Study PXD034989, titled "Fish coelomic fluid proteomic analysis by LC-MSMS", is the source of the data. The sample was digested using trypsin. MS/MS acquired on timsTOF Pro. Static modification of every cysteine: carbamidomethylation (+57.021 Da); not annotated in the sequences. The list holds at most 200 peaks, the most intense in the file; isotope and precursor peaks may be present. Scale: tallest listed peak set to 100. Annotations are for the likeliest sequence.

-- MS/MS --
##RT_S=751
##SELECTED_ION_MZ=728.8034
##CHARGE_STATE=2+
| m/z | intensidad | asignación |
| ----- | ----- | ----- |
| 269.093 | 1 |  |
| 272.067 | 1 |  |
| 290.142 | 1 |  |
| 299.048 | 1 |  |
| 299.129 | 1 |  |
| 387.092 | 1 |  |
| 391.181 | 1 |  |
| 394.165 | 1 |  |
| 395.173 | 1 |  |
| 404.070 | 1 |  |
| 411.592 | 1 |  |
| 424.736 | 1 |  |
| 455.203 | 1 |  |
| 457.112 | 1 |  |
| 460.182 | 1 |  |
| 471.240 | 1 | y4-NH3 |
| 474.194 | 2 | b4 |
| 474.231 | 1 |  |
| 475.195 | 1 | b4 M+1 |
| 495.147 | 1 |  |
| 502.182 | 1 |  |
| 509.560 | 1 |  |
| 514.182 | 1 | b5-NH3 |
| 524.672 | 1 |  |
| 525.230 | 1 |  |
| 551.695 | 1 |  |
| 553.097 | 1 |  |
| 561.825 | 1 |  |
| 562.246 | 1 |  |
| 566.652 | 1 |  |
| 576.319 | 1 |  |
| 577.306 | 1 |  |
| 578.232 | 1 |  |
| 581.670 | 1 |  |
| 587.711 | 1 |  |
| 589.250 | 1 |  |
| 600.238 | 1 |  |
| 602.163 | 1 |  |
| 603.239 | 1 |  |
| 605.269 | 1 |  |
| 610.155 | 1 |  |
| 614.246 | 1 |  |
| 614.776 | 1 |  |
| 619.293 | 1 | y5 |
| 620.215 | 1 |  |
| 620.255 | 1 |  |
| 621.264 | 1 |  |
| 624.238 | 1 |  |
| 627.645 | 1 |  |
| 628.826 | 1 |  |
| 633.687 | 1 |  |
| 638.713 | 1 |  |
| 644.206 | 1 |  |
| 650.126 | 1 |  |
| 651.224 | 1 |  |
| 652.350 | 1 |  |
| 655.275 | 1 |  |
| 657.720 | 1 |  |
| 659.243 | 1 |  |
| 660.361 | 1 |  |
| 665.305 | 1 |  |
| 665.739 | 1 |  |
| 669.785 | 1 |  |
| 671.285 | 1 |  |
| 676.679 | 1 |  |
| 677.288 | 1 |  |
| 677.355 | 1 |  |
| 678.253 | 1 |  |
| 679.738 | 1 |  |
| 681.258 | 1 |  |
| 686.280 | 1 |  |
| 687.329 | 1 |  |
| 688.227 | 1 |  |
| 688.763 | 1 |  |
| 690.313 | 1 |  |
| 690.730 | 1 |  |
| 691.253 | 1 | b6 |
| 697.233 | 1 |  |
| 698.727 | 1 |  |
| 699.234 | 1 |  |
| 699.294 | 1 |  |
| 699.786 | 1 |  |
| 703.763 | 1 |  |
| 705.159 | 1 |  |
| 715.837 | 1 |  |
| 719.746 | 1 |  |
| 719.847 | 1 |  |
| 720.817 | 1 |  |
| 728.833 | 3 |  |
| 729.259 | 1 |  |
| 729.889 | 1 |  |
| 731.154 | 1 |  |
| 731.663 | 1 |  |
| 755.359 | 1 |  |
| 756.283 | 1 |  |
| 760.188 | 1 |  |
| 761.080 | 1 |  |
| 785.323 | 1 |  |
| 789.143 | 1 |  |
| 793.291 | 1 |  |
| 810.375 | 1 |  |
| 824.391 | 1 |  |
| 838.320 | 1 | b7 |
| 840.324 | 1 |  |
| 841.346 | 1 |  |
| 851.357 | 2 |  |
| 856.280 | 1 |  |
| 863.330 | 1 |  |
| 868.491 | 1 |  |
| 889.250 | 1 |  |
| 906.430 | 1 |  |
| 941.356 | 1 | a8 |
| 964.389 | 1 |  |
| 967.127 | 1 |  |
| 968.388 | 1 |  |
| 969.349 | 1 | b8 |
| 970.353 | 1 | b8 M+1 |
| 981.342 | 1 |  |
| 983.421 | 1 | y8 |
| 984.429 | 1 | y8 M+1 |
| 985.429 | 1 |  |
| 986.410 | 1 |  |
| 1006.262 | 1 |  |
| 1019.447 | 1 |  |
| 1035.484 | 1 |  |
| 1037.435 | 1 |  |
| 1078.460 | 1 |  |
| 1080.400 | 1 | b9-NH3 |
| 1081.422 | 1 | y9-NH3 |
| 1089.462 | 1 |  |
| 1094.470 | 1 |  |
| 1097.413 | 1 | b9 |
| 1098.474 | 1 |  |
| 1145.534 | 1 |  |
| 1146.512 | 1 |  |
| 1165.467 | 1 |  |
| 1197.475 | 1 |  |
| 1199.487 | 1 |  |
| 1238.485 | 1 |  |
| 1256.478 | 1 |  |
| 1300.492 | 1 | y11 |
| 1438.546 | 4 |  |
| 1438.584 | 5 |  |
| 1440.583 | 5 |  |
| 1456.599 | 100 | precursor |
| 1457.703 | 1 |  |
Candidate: RDSDGCFMQQGR
How sure: 60%
Also possible: none
Observed mass: 1455.592 Da